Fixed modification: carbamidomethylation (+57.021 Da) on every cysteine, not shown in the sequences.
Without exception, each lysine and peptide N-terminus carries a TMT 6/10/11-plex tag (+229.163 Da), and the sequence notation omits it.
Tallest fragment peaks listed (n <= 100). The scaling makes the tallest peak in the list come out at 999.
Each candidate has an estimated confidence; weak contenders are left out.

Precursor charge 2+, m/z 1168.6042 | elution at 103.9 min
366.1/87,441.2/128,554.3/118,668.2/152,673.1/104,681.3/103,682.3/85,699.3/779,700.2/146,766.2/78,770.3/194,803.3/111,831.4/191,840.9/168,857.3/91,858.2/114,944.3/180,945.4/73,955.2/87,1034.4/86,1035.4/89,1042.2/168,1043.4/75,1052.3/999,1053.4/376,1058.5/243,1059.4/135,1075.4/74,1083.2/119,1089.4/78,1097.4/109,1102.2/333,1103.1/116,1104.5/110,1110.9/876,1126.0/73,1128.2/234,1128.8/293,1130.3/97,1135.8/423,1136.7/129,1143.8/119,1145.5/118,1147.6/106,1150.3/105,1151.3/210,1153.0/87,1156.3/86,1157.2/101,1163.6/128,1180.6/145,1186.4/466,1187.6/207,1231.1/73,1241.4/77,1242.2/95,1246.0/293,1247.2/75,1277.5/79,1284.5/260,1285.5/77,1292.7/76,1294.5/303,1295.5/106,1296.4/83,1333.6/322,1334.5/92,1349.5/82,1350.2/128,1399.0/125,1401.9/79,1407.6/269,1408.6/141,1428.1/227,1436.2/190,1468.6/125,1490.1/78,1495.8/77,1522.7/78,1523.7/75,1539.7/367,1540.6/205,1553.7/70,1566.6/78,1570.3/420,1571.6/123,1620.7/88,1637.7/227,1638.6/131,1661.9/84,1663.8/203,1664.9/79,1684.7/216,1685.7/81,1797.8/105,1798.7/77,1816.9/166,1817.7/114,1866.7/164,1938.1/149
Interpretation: AAS[Phospho]LNYLNQPNAAPLQVSR [0.99]
Molecular formula: C96[13C]4H164N28[15N]O33P; Theoretical neutral mass: 2335.1889 Da; Share of listed intensity explained: 49%; Protein match: Kinesin light chain 4 (Klc4, Q9DBS5); Neutral mass: 2335.194 Da
Peak assignments: 441.2 b3-H3PO4, 554.3 b4-H3PO4, 668.2 b5-H3PO4, 681.3 y6-H2O, 699.3 y6, 700.2 y6 M+1, 766.2 b5, 770.3 y7, 831.4 b6-H3PO4, 944.3 b7-H3PO4, 945.4 b7-H3PO4 M+1, 955.2 y9, 1034.4 y10-H2O, 1035.4 y10-NH3, 1042.2 b7, 1043.4 b7 M+1, 1052.3 y10, 1053.4 y10 M+1, 1058.5 b8-H3PO4, 1059.4 b8-H3PO4 M+1, 1180.6 y11, 1186.4 b9-H3PO4, 1187.6 b9-H3PO4 M+1, 1277.5 y12-NH3, 1284.5 b9, 1285.5 b9 M+1, 1294.5 y12, 1295.5 y12 M+1, 1407.6 y13, 1408.6 y13 M+1, 1468.6 b12-H3PO4, 1495.8 b11, 1539.7 b13-H3PO4, 1540.6 b13-H3PO4 M+1, 1553.7 y14-NH3, 1566.6 b12, 1620.7 b13-NH3, 1637.7 b13, 1638.6 b13 M+1, 1684.7 y15, 1685.7 y15 M+1, 1797.8 y16, 1798.7 y16 M+1

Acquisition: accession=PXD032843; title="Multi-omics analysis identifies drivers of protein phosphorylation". Source species: Mus musculus. The sample: strain: Collaborative Cross strains (mixed in multiplex); material: liver; treatment: fasted 6 hours; extract: Fe-NTA phosphopeptide enrichment; multiplexed samples: male and female mice of 58 Collaborative Cross strains plus pooled reference. Protein digestion was performed with trypsin. Ion dissociation was performed by CID. The fragment scans are low resolution (about ±0.5 m/z).